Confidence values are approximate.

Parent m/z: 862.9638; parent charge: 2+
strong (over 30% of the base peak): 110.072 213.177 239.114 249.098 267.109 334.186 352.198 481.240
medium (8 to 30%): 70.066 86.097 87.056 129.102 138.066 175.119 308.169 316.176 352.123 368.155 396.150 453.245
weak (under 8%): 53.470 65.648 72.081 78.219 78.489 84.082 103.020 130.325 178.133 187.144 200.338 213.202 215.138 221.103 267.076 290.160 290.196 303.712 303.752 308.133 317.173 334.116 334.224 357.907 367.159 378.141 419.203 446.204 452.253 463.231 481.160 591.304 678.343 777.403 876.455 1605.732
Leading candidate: LTHEPTGIVVSSTVER (90%)
Modifications: none
Molecular formula: C74H125N21O26
Calculated monoisotopic mass: 1723.9105 Da
Cleavages seen: 7 of 15
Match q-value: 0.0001
Organism: Fructobacillus tropaeoli
Identified fragments:
70.066	P immonium
72.081	V immonium
86.097	L/I immonium
110.072	H immonium
175.119	y1
187.144	a2
215.138	b2
221.103	internal-TH-H2O
239.114	internal-TH
249.098	internal-HE-H2O
267.109	internal-HE
334.186	b3-H2O
352.198	b3
368.155	internal-THE
453.245	a4
463.231	b4-H2O
481.240	b4
591.304	y5
678.343	y6
777.403	y7

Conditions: Taxonomy: Fructobacillus tropaeoli. Experimental condition: strain: CRL 2034; material: cell-free extract; medium: MRSf; time: 24 h growth; extract: size-exclusion chromatography selenium peak fraction, trypsin digest. The digestion used trypsin. Which instrument and fragmentation? Q Exactive HF and HCD.